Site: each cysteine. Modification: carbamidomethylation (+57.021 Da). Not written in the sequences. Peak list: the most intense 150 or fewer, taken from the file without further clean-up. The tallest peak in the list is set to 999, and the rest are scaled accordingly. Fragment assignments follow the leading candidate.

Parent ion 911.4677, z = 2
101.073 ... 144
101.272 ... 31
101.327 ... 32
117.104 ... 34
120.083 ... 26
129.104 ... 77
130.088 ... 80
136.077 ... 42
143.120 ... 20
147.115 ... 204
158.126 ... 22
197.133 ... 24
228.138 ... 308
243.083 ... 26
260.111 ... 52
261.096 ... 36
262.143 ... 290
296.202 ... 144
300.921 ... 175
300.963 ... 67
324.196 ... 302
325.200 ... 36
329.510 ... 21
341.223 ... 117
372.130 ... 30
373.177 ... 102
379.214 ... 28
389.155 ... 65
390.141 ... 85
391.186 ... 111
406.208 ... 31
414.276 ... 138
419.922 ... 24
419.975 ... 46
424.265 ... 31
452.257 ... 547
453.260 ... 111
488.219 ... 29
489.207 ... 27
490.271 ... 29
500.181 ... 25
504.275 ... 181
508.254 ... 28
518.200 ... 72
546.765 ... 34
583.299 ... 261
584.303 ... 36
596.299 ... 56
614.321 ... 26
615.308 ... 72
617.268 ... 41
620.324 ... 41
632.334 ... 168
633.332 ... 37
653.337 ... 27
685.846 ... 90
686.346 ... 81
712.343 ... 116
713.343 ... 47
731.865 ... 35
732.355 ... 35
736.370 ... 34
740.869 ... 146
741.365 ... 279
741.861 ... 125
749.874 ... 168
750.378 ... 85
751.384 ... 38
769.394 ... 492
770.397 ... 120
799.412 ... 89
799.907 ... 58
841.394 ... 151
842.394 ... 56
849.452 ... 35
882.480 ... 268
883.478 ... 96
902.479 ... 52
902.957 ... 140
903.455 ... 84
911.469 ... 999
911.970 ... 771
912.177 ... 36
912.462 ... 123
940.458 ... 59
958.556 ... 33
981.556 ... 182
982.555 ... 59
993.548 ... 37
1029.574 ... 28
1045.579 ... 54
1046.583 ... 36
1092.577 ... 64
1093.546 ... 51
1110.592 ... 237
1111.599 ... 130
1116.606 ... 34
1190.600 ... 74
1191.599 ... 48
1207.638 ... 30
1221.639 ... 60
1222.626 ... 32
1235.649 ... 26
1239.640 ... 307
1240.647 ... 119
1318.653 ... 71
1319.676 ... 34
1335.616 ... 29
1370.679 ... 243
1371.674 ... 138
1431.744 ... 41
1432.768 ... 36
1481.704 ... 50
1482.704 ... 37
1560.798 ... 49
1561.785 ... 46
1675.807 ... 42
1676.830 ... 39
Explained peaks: Imm-Q 101.07, y(1)-H2O 129.10, y(1)-NH3 130.09, y(1) 147.12, a(2) 197.13, internal-VQ 228.14, internal-ME-H2O 243.08, internal-QM 260.11, internal-ME 261.10, y(2) 262.14, a(3) 296.20, b(3) 324.20, b(3) 13C 325.20, internal-LVQ 341.22, internal-MEE-H2O 372.13, y(3)-H2O 373.18, internal-IHQ 379.21, internal-QME 389.16, internal-MEE 390.14, y(3) 391.19, b(4) 452.26, b(4) 13C 453.26, internal-MEEV 489.21, y(4) 504.28, internal-QMEE 518.20, b(5) 583.30, b(5) 13C 584.30, y(5)-H2O 614.32, y(5)-NH3 615.31, y(10)²⁺ 620.32, y(5) 632.33, y(5) 13C 633.33, y(11)²⁺ 685.85, y(11)²⁺ 13C 686.35, b(6) 712.34, b(6) 13C 713.34, y(12)-H2O²⁺ 740.87, y(12)-NH3²⁺ 741.37, y(12)-NH3²⁺ 13C 741.86, y(12)²⁺ 749.87, y(12)²⁺ 13C 750.38, y(6) 769.39, y(6) 13C 770.40, y(13)²⁺ 799.41, y(13)²⁺ 13C 799.91, b(7) 841.39, b(7) 13C 842.39, y(7) 882.48, y(7) 13C 883.48, precursor-NH3²⁺ 902.96, precursor-NH3²⁺ 13C 903.46, precursor²⁺ 911.47, precursor²⁺ 13C 911.97, a(8) 912.46, b(8) 940.46, y(8) 981.56, y(8) 13C 982.56, y(9)-H2O 1092.58, y(9) 1110.59, y(9) 13C 1111.60, b(10) 1190.60, b(10) 13C 1191.60, y(10)-H2O 1221.64, y(10)-NH3 1222.63, y(10) 1239.64, y(10) 13C 1240.65, b(11) 1318.65, y(11) 1370.68, y(11) 13C 1371.67, b(12) 1431.74, y(12)-NH3 1481.70, y(12)-NH3 13C 1482.70, b(13) 1560.80, b(14) 1675.81
Leading candidate: [Gln->pyro-Glu]-QLVQMEEVIHQLEDK
P(correct): 0.99
Modified residues: cyclisation to pyroglutamate on the N-terminus | Formula: C79H128N20O27S | Mass error: +12.6 ppm | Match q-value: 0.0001 | Source protein: Chromosome partition protein Smc (smc, A0A2X0QQ28) | Protein positions: 685-699 | Residues the ladder does not order: Q1-L2

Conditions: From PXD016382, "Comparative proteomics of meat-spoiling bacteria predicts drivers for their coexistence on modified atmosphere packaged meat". Recorded for this sample: material: bacterial cells; medium: meat simulation medium; time: exponential growth phase. Protein digestion was performed with trypsin. MS2 spectra: HCD, acquired on Q Exactive HF-X.